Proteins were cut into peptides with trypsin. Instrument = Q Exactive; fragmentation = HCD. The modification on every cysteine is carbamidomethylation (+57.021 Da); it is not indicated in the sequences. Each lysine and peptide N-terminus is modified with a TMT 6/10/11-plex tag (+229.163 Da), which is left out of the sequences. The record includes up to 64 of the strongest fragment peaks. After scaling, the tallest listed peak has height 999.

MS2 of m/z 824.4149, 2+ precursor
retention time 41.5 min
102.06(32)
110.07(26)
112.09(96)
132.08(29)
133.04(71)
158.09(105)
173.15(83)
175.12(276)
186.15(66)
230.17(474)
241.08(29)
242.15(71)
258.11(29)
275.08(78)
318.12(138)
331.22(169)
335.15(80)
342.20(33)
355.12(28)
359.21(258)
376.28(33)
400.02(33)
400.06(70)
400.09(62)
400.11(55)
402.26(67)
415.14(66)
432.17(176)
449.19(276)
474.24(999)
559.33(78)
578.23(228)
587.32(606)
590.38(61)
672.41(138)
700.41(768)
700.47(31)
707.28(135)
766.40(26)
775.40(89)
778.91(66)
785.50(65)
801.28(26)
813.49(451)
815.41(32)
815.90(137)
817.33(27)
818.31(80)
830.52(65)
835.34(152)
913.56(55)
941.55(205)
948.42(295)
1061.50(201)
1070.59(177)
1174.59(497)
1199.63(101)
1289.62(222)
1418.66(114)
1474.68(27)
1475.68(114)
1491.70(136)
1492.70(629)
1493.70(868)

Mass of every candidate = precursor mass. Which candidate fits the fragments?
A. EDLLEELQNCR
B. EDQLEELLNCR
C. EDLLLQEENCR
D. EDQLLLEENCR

Selected: C, EDLLLQEENCR. A count of matched b and y ions gives 12 for A, 8 for B, 18 for C and 12 for D.

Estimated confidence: near certain
Peaks accounted for:
ion	m/z
immonium E	102.06
immonium R-NH3	112.09
immonium C(cam)	133.04
y1-NH3+	158.09
y1+	175.12
cleaved tag	230.17
internal LQ	242.15
internal QE	258.11
internal NC	275.08
y2-NH3+	318.12
a1+	331.22
y2+	335.15
internal DLL	342.20
b1+	359.21
y3-NH3+	432.17
y3+	449.19
b2+	474.24
a3+	559.33
y4+	578.23
b3+	587.32
a4+	672.41
b4+	700.41
y5+	707.28
a5+	785.50
b5+	813.49
parent-H2O++	815.41
parent-NH3++	815.90
y6-H2O+	817.33
y6-NH3+	818.31
y6+	835.34
a6+	913.56
b6+	941.55
y7+	948.42
y8+	1061.50
b7+	1070.59
y9+	1174.59
b8+	1199.63
y10+	1289.62